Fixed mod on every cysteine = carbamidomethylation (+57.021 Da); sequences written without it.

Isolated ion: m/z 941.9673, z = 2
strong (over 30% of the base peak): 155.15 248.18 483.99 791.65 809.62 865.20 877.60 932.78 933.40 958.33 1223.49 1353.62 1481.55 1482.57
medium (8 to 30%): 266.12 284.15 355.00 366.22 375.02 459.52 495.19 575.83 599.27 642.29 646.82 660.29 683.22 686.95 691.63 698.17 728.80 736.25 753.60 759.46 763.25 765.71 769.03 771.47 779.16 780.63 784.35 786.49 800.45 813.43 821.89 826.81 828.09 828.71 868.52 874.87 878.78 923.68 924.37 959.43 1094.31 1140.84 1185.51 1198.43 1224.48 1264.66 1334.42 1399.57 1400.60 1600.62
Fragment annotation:
155.15 y1+ +K(+8.01)
284.15 y2+ +E
355.00 y3+ +A
483.99 y4+ +E
599.27 y5+ +D
698.17 y6+ +V
958.33 y8+ +ME
1094.31 y9+ +K(+8.01)
1223.49 y10+ +E
1481.55 y12+ +EE
809.62 y13++ +K(+8.01)
877.60 y14++ +K(+8.01)
266.12 b2+ +EK(+8.01)
660.29 b5+ +K(+8.01)EE
1185.51 b9+
1399.57 b11+ +VD
1600.62 y13-NH3+
868.52 y14-H2O++
248.18 b2-H2O+
642.29 b5-H2O+
800.45 b13++ or y13-H2O++
932.78 prec-H2O++
959.43 y8+ 13C
1224.48 y10+ 13C
1400.60 b11+ 13C
1482.57 y12+ 13C
Interpretation: EK(+8.01)K(+8.01)EEEK(+8.01)MEVDEAEK(+8.01)
Estimated probability: 99%
Modifications: a heavy SILAC label on K2, a heavy SILAC label on K3, a heavy SILAC label on K7 and a heavy SILAC label on K15
Formula: C52[13C]24H127N11[15N]8O32S
Matched intensity: 50%
Bond coverage: 12 of 14
Source protein: 26S proteasome non-ATPase regulatory subunit 1 (PSMD1, Q99460)
Taxon: Homo sapiens

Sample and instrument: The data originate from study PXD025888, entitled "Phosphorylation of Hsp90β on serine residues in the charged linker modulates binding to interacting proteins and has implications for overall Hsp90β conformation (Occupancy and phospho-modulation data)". The material is from Homo sapiens. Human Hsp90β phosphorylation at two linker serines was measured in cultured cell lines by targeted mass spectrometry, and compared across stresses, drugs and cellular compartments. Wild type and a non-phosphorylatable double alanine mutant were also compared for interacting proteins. Measurements were performed with Orbitrap Fusion as the instrument. Expect fragment mass errors of up to 0.5 m/z.